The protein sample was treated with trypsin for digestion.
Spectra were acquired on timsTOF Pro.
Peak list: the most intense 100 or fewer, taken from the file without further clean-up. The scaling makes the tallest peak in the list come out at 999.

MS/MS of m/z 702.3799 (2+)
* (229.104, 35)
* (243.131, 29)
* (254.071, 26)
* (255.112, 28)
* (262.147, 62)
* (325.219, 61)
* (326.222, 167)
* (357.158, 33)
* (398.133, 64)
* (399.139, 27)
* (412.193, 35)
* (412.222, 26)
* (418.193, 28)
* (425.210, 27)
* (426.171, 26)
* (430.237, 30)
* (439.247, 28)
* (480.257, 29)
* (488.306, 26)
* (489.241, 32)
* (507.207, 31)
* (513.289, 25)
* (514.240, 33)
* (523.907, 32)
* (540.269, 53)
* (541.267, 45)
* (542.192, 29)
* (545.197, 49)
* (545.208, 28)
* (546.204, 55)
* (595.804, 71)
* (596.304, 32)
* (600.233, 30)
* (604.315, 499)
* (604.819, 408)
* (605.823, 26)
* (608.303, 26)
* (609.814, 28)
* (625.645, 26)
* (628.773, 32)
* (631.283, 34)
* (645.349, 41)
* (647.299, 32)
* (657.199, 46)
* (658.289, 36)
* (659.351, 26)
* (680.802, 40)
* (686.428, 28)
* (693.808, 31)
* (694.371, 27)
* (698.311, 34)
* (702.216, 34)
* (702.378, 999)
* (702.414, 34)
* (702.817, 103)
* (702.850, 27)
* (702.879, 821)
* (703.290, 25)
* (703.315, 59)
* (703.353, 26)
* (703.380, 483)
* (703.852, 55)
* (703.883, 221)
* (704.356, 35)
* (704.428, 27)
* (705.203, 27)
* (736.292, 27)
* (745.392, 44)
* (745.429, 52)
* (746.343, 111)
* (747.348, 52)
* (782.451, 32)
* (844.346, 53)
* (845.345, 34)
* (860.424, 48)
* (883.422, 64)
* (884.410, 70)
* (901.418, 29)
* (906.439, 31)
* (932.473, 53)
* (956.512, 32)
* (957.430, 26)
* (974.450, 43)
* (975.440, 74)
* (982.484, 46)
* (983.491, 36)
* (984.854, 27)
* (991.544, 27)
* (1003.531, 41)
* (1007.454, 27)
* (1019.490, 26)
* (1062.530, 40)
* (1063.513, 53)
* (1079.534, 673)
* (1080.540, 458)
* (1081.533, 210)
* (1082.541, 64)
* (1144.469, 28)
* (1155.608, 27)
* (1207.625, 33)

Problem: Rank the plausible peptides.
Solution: PVKPVNFVSSSSR (99%)

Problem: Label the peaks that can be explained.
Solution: 262.147 -> y2 +SR | 883.422 -> y8 | 982.484 -> y9 +V | 1079.534 -> y10 +P | 540.269 -> y10^2 | 1207.625 -> y11 +K | 604.315 -> y11^2 | 325.219 -> b3 +PVK | 782.451 -> b7 | 418.193 -> y4-18 | 595.804 -> y11-17^2 | 702.378 -> prec^2 | 596.304 -> y11-17^2 iso1 | 604.819 -> y11^2 iso1 | 983.491 -> y9 iso1 | 1080.540 -> y10 iso1

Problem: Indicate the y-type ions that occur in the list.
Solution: y2, y8, y9, y10 and y11.

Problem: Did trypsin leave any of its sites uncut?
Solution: There are none.

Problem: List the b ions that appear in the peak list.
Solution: b3 and b7.

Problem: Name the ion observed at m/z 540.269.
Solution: m/z 540.269 is labelled y10^2, which refers to the last 10 residues (PVNFVSSSSR), charge 2+.